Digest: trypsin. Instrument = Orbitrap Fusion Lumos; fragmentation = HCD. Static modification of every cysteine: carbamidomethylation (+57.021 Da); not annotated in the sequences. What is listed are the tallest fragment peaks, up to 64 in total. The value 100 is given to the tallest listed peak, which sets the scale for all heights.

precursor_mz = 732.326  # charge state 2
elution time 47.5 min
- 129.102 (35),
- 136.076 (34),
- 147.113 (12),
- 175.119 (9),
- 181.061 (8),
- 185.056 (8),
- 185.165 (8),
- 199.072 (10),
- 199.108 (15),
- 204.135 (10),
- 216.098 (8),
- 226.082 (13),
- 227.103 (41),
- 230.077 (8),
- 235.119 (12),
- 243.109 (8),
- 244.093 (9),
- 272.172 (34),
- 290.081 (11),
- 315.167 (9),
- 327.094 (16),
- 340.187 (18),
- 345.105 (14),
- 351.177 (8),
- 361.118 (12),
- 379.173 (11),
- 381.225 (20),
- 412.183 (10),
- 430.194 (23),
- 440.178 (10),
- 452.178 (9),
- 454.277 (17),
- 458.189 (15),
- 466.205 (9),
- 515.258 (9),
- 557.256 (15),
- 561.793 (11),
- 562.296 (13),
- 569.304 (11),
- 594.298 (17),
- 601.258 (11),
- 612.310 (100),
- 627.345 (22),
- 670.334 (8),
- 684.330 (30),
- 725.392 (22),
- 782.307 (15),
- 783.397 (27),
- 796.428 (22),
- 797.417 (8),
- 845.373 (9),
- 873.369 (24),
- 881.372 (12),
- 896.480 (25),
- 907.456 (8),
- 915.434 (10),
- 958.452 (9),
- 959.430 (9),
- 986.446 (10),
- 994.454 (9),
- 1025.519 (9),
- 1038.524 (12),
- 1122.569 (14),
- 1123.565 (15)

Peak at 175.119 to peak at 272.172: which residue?
The gap amounts to 97.053; the matching residue is proline (P) at residue mass 97.053.

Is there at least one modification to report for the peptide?
Yes. To be listed: phosphorylation on S10.

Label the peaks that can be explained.
y1 175.119; y2 272.172; y6 782.307; y7 881.372; y8 994.454; b2 244.093; y4-H3PO4 454.277; y5-H3PO4 569.304; y6-H3PO4 684.330; y7-H3PO4 783.397; y8-H3PO4 896.480; y9-H3PO4 1025.519; y10-H3PO4 1122.569; y10-H3PO4++ 561.793; b2-H2O 226.082; b4-H2O 452.178; a2 216.098; internal-PEL 340.187; y10-H3PO4++ isotope 562.296; y10-H3PO4 isotope 1123.565

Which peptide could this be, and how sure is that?
ENPELVDDLS[Phospho]PR (secure)
Further peaks fit a co-eluting peptide: DDGGIVICEAQNQALPSGHSK [z=3] - y1 147.113; b4 345.105; b5 458.189; y5 515.258; b6 557.256; y6 612.310; y7 725.392; y8 796.428